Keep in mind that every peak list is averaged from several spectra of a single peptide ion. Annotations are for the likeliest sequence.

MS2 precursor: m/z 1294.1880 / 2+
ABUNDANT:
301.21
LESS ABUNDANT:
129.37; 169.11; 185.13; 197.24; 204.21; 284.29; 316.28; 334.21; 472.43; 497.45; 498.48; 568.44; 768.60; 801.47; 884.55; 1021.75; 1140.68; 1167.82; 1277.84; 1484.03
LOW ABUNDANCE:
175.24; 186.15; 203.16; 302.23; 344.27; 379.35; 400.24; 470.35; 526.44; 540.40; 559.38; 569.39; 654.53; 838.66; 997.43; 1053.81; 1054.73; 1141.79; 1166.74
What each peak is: 204.21 (y2) | 301.21 (y3) | 400.24 (y4) | 497.45 (y5) | 568.44 (y6) | 768.60 (y8) | 1053.81 (y11) | 1140.68 (y12) | 1484.03 (y15) | 203.16 (b2) | 334.21 (b3) | 284.29 (y3-17) | 185.13 (b2-18) | 316.28 (b3-18) | 175.24 (a2) | 498.48 (y5 iso1) | 569.39 (y6 iso1) | 1141.79 (y12 iso1)
Assignment: TTMVPVFQSLETISGEVSIAPVPGK
Match confidence: strong
Not ruled out: n/a
Calculated mass: 2586.3615 Da
Intensity explained: 57%
Bond coverage: 11 of 24
Stretches of unproven order: V4-L10, E11-I13, G15-V17, S18-I19, G24-K25

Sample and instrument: The sample comes from Zea mays. The technique used to fragment the peptides was HCD. Expect fragment mass errors of up to 0.5 m/z.